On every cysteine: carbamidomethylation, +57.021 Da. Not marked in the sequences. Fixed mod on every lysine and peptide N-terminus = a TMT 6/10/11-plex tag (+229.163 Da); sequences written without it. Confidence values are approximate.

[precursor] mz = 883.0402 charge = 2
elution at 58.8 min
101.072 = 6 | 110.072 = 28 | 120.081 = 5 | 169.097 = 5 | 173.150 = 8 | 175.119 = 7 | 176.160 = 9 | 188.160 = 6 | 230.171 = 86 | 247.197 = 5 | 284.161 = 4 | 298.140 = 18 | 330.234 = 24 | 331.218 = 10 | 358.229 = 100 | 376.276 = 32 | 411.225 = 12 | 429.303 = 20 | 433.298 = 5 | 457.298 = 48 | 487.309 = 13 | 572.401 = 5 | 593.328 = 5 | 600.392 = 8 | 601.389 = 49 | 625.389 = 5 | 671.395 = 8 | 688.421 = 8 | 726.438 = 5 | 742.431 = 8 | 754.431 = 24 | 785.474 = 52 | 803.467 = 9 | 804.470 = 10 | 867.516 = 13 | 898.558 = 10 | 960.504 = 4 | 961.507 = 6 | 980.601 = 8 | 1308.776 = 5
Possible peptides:
  QVPAEILPSPQK (high, 99%)
Elemental formula: C75[13C]8H139N17[15N]2O22
Monoisotopic mass: 1764.0551 Da
Explained intensity: 80%
Bond coverage: 9 of 11
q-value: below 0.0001
Organism: Mus musculus
Order taken from the database: P3-A4, P10-Q11
Ions assigned: 101.072 imm. Q, 169.097 internal PA, 230.171 cleaved tag, 298.140 internal PAE, 330.234 a1, 358.229 b1, 376.276 y1, 411.225 internal PAEI, 429.303 a2, 457.298 b2, 487.309 y2-NH3, 601.389 y3, 625.389 b4, 671.395 y4-NH3, 688.421 y4, 726.438 a5, 754.431 b5, 785.474 y5, 867.516 b6, 898.558 y6, 980.601 b7, 1308.776 y10

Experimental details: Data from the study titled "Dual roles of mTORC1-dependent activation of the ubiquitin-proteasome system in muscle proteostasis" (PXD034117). The biological source of the sample is Mus musculus. Sample details: material: skeletal muscle. Enzymatic digestion was performed using trypsin. Instrument | Q Exactive HF.